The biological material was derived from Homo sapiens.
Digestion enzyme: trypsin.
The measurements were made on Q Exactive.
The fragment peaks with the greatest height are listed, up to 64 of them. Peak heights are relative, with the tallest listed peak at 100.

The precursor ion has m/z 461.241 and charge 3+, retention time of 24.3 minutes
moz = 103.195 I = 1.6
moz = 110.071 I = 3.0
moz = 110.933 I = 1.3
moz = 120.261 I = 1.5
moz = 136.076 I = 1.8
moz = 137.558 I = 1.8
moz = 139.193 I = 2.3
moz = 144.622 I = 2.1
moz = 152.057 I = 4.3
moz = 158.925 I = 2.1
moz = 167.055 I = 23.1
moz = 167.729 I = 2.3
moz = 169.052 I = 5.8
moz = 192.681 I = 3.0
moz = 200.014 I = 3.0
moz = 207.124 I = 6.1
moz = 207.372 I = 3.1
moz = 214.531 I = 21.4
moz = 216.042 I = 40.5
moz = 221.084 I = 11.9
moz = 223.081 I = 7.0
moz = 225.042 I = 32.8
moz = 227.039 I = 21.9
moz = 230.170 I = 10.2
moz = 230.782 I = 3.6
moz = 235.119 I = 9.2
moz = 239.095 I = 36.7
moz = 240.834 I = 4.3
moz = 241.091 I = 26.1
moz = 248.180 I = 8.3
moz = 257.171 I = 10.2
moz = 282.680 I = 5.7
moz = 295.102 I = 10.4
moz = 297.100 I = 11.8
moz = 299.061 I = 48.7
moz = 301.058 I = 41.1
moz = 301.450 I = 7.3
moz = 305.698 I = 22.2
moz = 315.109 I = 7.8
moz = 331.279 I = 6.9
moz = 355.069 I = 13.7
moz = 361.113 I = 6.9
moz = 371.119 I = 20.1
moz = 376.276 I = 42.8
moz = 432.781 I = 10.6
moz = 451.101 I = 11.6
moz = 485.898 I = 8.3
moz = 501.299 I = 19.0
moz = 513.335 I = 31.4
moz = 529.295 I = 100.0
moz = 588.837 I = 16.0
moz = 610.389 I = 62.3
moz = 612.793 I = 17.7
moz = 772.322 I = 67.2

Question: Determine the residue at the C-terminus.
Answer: Lysine, K.

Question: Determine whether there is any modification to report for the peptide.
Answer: Yes. What should be reported: a TMT 6/10/11-plex tag on the N-terminus, phosphorylation on Y4 and a TMT 6/10/11-plex tag on K7.

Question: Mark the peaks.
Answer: imm. H at 110.071; imm. Y at 136.076; imm. Y(ph) at 216.042; whole tag at 230.170; y2++ at 257.171; y3++ at 305.698; y1 at 376.276; a3 at 501.299; y2 at 513.335; b3 at 529.295; y3 at 610.389; b4 at 772.322

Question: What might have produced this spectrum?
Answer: [+229.1629]-NNAY[+79.9663]PHK[+229.1629]
Chance of being right: 85%
Lower-ranked matches: anything else (prob. 15%)

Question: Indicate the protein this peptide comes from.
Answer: NHL repeat-containing protein 2 (NHLRC2, Q8NBF2), residues 400 to 406.

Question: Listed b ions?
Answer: b3 and b4.

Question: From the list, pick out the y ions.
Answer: y1, y2 and y3.

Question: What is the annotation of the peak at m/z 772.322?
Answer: m/z 772.322 corresponds to b4, i.e. the first 4 residues (NNAY), charge 1+.